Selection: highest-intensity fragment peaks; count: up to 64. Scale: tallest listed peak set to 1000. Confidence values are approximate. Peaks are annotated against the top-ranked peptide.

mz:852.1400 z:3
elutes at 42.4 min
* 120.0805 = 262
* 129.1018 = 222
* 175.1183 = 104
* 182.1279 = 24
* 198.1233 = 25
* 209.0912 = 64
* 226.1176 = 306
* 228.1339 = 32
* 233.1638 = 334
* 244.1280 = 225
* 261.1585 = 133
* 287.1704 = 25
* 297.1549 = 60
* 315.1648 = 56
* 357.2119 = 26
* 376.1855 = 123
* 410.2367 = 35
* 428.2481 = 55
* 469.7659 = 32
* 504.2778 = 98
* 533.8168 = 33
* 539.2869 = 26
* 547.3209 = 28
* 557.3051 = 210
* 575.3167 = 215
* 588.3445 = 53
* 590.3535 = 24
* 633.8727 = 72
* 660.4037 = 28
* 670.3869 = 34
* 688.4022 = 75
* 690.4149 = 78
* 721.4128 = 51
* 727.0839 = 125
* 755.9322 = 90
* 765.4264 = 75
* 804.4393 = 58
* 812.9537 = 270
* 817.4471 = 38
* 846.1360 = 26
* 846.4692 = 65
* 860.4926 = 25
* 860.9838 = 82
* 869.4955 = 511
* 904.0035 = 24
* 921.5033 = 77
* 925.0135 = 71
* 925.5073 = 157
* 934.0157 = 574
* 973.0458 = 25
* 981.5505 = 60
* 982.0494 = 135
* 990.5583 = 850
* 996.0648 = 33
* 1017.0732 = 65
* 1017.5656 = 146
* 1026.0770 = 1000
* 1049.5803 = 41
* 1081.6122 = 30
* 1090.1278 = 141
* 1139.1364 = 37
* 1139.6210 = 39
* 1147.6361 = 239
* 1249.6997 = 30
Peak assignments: 1026.08 [y19++], 990.56 [y18++], 934.02 [y17++], 869.50 [y16++], 233.16 [a2+], 812.95 [y15++], 120.08 [imm(F)], 1147.64 [y21++], 244.13 [b4-NH3++], 575.32 [b5+], 557.31 [b5-H2O+], 925.51 [y17-NH3++], 1017.57 [y19-NH3++], 1090.13 [y20++], 982.05 [y18-NH3++], 261.16 [b2+], 727.08 [y20+++], 376.19 [b3+], 175.12 [y1+], 504.28 [b4+], 755.93 [y14++], 860.98 [y16-NH3++], 690.41 [y13++], 921.50 [y9-NH3+], 765.43 [y21+++], 688.40 [b6+], 633.87 [y12++], 925.01 [y17-H2O++], 846.47 [parent-NH3+++], 1017.07 [y19-H2O++], 981.55 [y18-H2O++], 804.44 [y15-NH3++], 315.16 [int. DKA], 428.25 [int. LDKA], 588.34 [y6+], 817.45 [b7+], 670.39 [b6-H2O+], 533.82 [y10++], 228.13 [int. LN], 469.77 [y9++], 1081.61 [y20-NH3++], 1249.70 [y12-NH3+], 547.32 [a5+], 660.40 [a6+], 357.21 [int. LDK], 846.14 [parent-H2O+++], 860.49 [y16-H2O++], 590.35 [y11++]
Top candidate: FLDKALELNMLSLKGHRSVGGIR
P(correct): 90%
Explained intensity: 88%; Cleavages seen: 15 of 22; Source protein: Phosphoserine aminotransferase (PSAT1, Q9Y617); Position in protein: 320-342; Organism: Homo sapiens; Order not fixed by the main ion series: F1-L2, G15-R17, S18-I22

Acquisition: Sample: Homo sapiens. Enzyme: trypsin. Spectra were acquired by HCD fragmentation.